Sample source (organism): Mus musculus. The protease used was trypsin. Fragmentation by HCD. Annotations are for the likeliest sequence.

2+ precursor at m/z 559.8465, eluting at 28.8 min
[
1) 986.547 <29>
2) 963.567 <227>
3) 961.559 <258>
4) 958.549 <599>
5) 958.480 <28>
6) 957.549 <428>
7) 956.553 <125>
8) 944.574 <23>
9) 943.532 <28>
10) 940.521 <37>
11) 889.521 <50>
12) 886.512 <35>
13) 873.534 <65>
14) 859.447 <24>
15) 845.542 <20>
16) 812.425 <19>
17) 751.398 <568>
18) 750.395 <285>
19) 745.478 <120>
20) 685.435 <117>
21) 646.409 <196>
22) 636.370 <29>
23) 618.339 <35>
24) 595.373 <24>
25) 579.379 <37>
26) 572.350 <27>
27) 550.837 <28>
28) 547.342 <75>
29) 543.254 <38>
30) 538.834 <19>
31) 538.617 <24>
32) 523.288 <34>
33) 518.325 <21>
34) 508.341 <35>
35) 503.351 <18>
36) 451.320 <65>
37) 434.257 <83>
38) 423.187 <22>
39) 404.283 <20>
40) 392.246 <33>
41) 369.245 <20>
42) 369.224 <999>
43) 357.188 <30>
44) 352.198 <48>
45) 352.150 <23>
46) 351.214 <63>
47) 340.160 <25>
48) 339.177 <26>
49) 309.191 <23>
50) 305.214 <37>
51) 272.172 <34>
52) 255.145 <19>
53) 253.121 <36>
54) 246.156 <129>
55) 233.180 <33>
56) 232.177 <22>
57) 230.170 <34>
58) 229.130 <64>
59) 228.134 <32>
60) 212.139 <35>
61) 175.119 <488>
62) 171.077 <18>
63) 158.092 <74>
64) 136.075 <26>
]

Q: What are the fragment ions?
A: 175.119 -> y1; 646.409 -> b3; 246.156 -> y2; 745.478 -> b4; 685.435 -> y6; 434.257 -> b1; 547.342 -> b2; 158.092 -> y1-NH3; 873.534 -> b5; 229.130 -> y2-NH3; 305.214 -> whole tag; 357.188 -> y3-NH3; 550.837 -> precursor-H2O++; 572.350 -> y5; 944.574 -> b6; 845.542 -> a5

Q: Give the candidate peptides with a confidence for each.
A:
- [TMTpro]-ELVVQAR | 99%

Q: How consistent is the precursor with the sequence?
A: Calculated m/z: 559.8463; error: +0.4 ppm.

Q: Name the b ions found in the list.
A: b1, b2, b3, b4, b5 and b6.

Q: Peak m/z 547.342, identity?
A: The ion observed at m/z 547.342 is b2. It represents the first 2 residues (EL), charge 1+.